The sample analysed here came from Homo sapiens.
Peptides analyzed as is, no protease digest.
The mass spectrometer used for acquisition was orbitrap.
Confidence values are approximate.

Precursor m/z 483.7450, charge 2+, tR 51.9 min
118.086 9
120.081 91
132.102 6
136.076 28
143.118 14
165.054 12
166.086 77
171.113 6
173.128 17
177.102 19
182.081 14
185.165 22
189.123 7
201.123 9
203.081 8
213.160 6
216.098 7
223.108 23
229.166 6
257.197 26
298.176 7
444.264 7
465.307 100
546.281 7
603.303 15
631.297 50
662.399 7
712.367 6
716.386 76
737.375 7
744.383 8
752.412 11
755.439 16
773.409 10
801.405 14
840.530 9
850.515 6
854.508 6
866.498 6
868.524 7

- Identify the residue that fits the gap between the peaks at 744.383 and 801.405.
  The observed gap, 57.022, agrees with the residue mass of glycine (G), 57.021.

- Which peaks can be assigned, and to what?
  y1 at 166.086, y2 at 223.108, y7 at 737.375, b6 at 631.297, b7 at 744.383, b8 at 801.405, a6 at 603.303, a7 at 716.386, a8 at 773.409, immonium F at 120.081

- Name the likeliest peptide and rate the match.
  1. TQRGMGLGF	confident, 99%

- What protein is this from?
  Arginine/serine-rich coiled-coil protein 2 (RSRC2, Q7L4I2), residues 416 to 424.

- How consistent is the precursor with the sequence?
  The m/z calculates to 483.7449, so the error is +0.2 ppm.

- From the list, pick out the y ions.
  y1, y2 and y7.

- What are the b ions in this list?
  b6, b7 and b8.